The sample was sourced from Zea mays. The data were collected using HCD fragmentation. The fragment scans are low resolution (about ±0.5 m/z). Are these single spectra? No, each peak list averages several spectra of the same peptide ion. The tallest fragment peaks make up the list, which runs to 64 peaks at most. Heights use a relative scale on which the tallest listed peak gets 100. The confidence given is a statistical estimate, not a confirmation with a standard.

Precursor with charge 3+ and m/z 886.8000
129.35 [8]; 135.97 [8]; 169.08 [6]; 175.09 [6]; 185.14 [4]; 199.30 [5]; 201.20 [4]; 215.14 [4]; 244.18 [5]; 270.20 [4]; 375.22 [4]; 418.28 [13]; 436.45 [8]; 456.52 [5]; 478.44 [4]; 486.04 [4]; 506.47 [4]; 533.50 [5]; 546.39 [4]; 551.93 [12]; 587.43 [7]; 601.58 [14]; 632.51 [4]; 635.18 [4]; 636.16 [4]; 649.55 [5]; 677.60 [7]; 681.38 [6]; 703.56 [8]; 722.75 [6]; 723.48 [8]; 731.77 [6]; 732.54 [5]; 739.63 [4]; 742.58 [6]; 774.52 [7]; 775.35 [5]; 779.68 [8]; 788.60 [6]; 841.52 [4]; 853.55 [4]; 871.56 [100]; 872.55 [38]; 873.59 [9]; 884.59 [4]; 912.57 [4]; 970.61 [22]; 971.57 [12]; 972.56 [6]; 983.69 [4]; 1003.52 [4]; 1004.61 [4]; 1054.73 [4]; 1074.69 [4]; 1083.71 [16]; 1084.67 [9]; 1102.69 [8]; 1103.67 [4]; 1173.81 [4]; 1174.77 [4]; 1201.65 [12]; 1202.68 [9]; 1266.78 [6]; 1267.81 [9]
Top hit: FAGGGRPVTC[Carbamidomethyl]VVC[Carbamidomethyl]TLLVPAAVDAATR
Reliability: 99%
Theoretical neutral mass: 2657.3782 Da
Share of listed intensity explained: 60%
Backbone bonds with an ion: 13 of 25
Labelled peaks:
129.35 [8] <n/a>; 135.97 [8] <n/a>; 169.08 [6] <n/a>; 175.09 [6] <n/a>; 185.14 [4] <n/a>; 199.30 [5] <n/a>; 201.20 [4] <b2-H2O+>; 215.14 [4] <n/a>; 244.18 [5] <n/a>; 270.20 [4] <n/a>; 375.22 [4] <n/a>; 418.28 [13] <y4+>; 436.45 [8] <y9++>; 456.52 [5] <n/a>; 478.44 [4] <n/a>; 486.04 [4] <n/a>; 506.47 [4] <n/a>; 533.50 [5] <n/a>; 546.39 [4] <b6+>; 551.93 [12] <b11++>; 587.43 [7] <n/a>; 601.58 [14] <b12++>; 632.51 [4] <y6+>; 635.18 [4] <n/a>; 636.16 [4] <n/a>; 649.55 [5] <y13++>; 677.60 [7] <n/a>; 681.38 [6] <b13++>; 703.56 [8] <y7+>; 722.75 [6] <n/a>; 723.48 [8] <n/a>; 731.77 [6] <n/a>; 732.54 [5] <n/a>; 739.63 [4] <n/a>; 742.58 [6] <b8+>; 774.52 [7] <y8+>; 775.35 [5] <n/a>; 779.68 [8] <n/a>; 788.60 [6] <b15++>; 841.52 [4] <n/a>; 853.55 [4] <y9-H2O+>; 871.56 [100] <y9+>; 872.55 [38] <y9+ isotope>; 873.59 [9] <n/a>; 884.59 [4] <n/a>; 912.57 [4] <n/a>; 970.61 [22] <y10+>; 971.57 [12] <y10+ isotope>; 972.56 [6] <n/a>; 983.69 [4] <n/a>; 1003.52 [4] <b10+>; 1004.61 [4] <n/a>; 1054.73 [4] <n/a>; 1074.69 [4] <n/a>; 1083.71 [16] <y11+>; 1084.67 [9] <n/a>; 1102.69 [8] <b11+>; 1103.67 [4] <b11+ isotope>; 1173.81 [4] <n/a>; 1174.77 [4] <n/a>; 1201.65 [12] <b12+>; 1202.68 [9] <b12+ isotope>; 1266.78 [6] <n/a>; 1267.81 [9] <n/a>